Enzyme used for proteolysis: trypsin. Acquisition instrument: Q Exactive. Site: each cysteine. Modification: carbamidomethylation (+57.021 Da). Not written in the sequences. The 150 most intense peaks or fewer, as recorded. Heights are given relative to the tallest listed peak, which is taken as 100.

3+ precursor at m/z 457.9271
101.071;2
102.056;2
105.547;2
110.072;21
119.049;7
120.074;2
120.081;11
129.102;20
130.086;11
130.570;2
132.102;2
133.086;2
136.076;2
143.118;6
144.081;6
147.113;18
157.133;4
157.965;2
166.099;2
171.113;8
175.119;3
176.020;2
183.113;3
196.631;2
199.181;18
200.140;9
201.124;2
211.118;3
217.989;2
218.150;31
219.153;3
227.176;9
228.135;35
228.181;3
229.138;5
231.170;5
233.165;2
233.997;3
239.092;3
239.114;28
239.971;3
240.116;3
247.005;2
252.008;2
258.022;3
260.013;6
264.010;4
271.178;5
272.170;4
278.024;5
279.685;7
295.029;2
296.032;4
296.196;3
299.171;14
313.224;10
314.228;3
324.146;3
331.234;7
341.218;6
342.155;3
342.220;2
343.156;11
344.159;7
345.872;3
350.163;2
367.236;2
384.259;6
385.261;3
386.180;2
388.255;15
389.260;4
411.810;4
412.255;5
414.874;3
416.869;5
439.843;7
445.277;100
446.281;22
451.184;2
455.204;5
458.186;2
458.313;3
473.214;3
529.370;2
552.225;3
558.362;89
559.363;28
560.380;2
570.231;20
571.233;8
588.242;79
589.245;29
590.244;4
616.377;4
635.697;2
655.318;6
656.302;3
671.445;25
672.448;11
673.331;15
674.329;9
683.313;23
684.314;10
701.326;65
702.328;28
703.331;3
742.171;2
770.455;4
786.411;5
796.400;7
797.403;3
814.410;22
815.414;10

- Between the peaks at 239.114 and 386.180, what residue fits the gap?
  The gap is 147.066, which matches phenylalanine (F), residue mass 147.068.

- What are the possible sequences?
  HTFSDILLGGLAK, confident, 99%

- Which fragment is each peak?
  [(110.072, "immonium H"), (120.081, "immonium F"), (129.102, "y(1)-H2O"), (130.086, "y(1)-NH3"), (143.118, "internal LG-CO"), (147.113, "y(1)"), (171.113, "internal LG"), (199.181, "internal IL-CO"), (200.140, "y(2)-H2O"), (201.124, "y(2)-NH3"), (211.118, "a(2)"), (218.150, "y(2)"), (219.153, "y(2) iso1"), (227.176, "internal IL"), (228.135, "internal LGG"), (228.181, "internal IL iso1"), (229.138, "internal LGG iso1"), (239.114, "b(2)"), (240.116, "b(2) iso1"), (279.685, "y(6)++"), (299.171, "internal GGLA"), (313.224, "y(3)-H2O"), (314.228, "y(3)-H2O iso1"), (331.234, "y(3)"), (341.218, "internal LLGG"), (342.220, "internal LLGG iso1"), (384.259, "y(8)-NH3++"), (386.180, "b(3)"), (388.255, "y(4)"), (389.260, "y(4) iso1"), (445.277, "y(5)"), (446.281, "y(5) iso1"), (451.184, "internal TFSD"), (455.204, "b(4)-H2O"), (473.214, "b(4)"), (558.362, "y(6)"), (559.363, "y(6) iso1"), (570.231, "b(5)-H2O"), (571.233, "b(5)-H2O iso1"), (588.242, "b(5)"), (589.245, "b(5) iso1"), (590.244, "b(5) iso2"), (671.445, "y(7)"), (672.448, "y(7) iso1"), (673.331, "a(6)"), (674.329, "a(6) iso1"), (683.313, "b(6)-H2O"), (684.314, "b(6)-H2O iso1"), (701.326, "b(6)"), (702.328, "b(6) iso1"), (703.331, "b(6) iso2"), (786.411, "a(7)"), (796.400, "b(7)-H2O"), (797.403, "b(7)-H2O iso1"), (814.410, "b(7)"), (815.414, "b(7) iso1")]

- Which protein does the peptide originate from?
  Threonine synthase (thrC, A0AAW9CXG0, Burkholderia thailandensis), residues 15 to 27.

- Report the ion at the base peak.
  m/z 445.277 is y(5): the last 5 residues (GGLAK), charge 1+.

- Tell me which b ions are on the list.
  b2, b3, b4, b5, b6 and b7.

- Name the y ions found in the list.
  y1, y2, y3, y4, y5, y6 and y7.